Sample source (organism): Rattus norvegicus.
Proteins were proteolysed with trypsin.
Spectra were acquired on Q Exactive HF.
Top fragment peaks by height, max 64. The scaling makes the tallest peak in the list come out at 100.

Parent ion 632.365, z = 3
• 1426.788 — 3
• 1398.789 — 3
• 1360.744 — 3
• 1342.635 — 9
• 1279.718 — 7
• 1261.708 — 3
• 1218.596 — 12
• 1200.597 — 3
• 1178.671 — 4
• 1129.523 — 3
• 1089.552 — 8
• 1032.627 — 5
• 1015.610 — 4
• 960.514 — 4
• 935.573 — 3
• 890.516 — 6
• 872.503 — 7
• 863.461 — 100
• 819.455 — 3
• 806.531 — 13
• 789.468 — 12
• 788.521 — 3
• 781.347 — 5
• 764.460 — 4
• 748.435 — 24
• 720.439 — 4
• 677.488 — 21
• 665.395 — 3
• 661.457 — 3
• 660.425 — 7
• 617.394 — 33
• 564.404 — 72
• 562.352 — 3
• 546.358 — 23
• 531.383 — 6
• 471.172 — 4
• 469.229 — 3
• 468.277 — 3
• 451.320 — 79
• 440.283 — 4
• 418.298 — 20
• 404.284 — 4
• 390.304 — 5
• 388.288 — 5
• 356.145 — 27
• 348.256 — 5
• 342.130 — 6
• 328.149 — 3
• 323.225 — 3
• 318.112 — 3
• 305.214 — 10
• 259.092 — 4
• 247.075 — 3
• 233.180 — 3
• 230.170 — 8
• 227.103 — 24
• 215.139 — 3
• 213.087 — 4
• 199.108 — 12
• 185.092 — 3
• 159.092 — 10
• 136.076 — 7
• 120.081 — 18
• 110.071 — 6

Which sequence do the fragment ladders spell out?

The neutral mass of the precursor (m/z 632.365, 3+) is 1894.073 Da.

y series, read from the C-terminus, starting from water plus a proton (19.018):
y1 451.320: +432.302 = K(+304.21)
y2 564.404: +113.084 = L/I
y3 677.488: +113.084 = L/I
y4 806.531: +129.043 = E
y5 935.573: +129.042 = E
y6 1032.627: +97.054 = P
Last y ion to MH+: 862.45 = an open gap

With a proton (1.007) as the starting point, the b ladder from the N-terminus reads:
b1 418.298: +417.291 = L/I with the terminal +304.21
b2 546.358: +128.060 = Q
b3 617.394: +71.036 = A
b4 748.435: +131.041 = M
b5 863.461: +115.026 = D
b6 960.514: +97.053 = P
b7 1089.552: +129.038 = E
b8 1218.596: +129.044 = E
The gap from the last b ion to the whole peptide (MH+, less water) is 658.47, which corresponds to an open gap

Assigned peptide (+304.21)-LQAMDPEEILK(+304.21), theoretical mass 1894.073 Da. The ladders do not distinguish L from I.

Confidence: very strong, 99%
Assigned peaks: 185.09 is int DP-CO; 199.11 is int PE-CO; 213.09 is int DP; 227.10 is int PE; 247.08 is int MD; 259.09 is int EE; 305.21 is tag ion; 318.11 is int AMD; 342.13 is int DPE; 356.15 is int PEE; 390.30 is a1; 418.30 is b1; 451.32 is y1; 469.23 is int PEEI; 471.17 is int DPEE; 546.36 is b2; 564.40 is y2; 617.39 is b3; 677.49 is y3; 720.44 is a4; 748.44 is b4; 788.52 is y4-H2O; 806.53 is y4; 863.46 is b5; 935.57 is y5; 960.51 is b6; 1032.63 is y6; 1089.55 is b7; 1200.60 is b8-H2O; 1218.60 is b8